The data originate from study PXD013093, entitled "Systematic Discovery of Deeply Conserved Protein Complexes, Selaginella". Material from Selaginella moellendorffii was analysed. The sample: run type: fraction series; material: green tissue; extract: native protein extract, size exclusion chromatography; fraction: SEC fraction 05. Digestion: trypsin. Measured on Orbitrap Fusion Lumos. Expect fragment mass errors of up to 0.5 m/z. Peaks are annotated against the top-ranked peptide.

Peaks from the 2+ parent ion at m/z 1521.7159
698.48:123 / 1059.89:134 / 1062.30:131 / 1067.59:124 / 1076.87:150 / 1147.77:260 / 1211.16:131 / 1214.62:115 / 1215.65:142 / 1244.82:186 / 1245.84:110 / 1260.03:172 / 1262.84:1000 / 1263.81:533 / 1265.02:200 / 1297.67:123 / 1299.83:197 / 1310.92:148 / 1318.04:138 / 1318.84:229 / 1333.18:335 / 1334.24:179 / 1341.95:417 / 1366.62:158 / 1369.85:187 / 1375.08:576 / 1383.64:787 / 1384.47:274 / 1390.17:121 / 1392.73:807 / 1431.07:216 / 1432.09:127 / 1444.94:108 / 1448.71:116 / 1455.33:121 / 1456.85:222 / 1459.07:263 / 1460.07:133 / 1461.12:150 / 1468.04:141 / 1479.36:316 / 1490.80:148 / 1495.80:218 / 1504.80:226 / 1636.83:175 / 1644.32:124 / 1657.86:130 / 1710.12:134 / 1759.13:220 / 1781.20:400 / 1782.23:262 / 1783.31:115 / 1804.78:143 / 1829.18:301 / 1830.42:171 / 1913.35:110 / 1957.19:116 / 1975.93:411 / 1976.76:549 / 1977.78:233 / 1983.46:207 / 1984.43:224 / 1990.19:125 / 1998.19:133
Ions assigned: 1781.20: y17, 1444.94: y27^2, 1076.87: b10, 1147.77: b11 +A, 1262.84: b12 +D, 1459.07: b14 +PV, 1829.18: b18, 1059.89: b10-17, 1244.82: b12-18, 1998.19: b19-17, 1341.95: b13-18 or b25^2, 1263.81: b12 iso1, 1460.07: b14 iso1, 1782.23: y17 iso1
Rank 1: GPLENLSDHLADPVANNAWAYATNFTPGS
Certainty: highly likely, 90%
Other possibilities: -
Chemical formula: C135H196N36O45; Backbone bonds with an ion: 6 of 28; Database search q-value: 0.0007; Order not shown by the fragments: G1-P2, L3-L10, P13-V14, A15-A18, W19-S29